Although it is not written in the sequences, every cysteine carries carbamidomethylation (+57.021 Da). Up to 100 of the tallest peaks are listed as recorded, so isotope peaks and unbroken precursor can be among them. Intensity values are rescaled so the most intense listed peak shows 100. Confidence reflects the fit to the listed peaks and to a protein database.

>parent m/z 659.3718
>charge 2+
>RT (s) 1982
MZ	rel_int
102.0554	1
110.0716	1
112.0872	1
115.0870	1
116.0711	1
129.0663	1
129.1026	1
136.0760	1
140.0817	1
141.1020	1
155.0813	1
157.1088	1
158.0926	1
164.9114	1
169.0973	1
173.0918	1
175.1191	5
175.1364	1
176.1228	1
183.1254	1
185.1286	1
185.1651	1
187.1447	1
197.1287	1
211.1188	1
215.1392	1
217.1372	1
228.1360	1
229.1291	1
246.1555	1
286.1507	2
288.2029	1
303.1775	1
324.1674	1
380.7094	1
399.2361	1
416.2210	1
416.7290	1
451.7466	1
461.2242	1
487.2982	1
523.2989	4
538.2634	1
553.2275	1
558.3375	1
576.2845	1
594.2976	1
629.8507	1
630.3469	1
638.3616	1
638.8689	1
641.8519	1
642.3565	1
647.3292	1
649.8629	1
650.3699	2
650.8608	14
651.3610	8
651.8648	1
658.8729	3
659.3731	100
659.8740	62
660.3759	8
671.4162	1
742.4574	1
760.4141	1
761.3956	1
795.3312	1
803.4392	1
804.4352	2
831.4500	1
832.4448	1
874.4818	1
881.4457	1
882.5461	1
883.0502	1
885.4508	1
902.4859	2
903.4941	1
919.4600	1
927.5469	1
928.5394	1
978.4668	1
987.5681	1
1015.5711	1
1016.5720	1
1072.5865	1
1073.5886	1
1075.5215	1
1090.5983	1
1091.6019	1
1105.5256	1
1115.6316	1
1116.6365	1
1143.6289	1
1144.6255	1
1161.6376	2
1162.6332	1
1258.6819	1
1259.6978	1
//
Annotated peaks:
y1 +R 175.1191
y2 +A 246.1555
y3 +G 303.1775
y5 +AL 487.2982
y6 +A 558.3375
y7 +L 671.4162
y8 +A 742.4574
y10 +GQ 927.5469
y11 +Y 1090.5983
y12 +A 1161.6376
b5 576.2845
b6 +A 647.3292
b6++ 324.1674
b7 +L 760.4141
b7++ 380.7094
b8 +A 831.4500
b9 +A 902.4859
b9++ 451.7466
b10 +L 1015.5711
b11 +G 1072.5865
b12 +A 1143.6289
y1-H2O 157.1088
y1-NH3 158.0926
y2-NH3 229.1291
y3-NH3 286.1507
y4-NH3 399.2361
b2-NH3 211.1188
b9-NH3 885.4508
a12 1115.6316
prec-H2O++ 650.3699
prec-NH3++ 650.8608
prec++ 659.3731
internal-GA 129.0663
internal-AL 185.1286
imm. R-NH3 112.0872
imm. Y 136.0760
y1 iso1 176.1228
prec-NH3++ iso1 651.3610
prec-NH3++ iso2 651.8648
prec++ iso1 659.8740
prec++ iso2 660.3759
b9 iso1 903.4941
b10 iso1 1016.5720
b11 iso1 1073.5886
y11 iso1 1091.6019
a12 iso1 1116.6365
b12 iso1 1144.6255
y12 iso1 1162.6332
Possible sequences: {"RAYGQALAALGAR": "99%"}
Elemental formula: C57H96N20O16
Neutral mass: 1316.729 Da
Stretches of unproven order: G4-Q5
Probable second peptide in the scan: ITADDPIYAQGR (2+, m/z 660.33): b2 215.1392, y5 594.2976, y7 804.4352, y8 919.4600, y10 1105.5256

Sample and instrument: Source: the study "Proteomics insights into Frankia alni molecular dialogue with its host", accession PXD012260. The sample was prepared from Frankia alni ACN14a. Recorded for this sample: strain: ACN14a. Peptides were produced with trypsin as the protease. Acquisition was done on Q Exactive.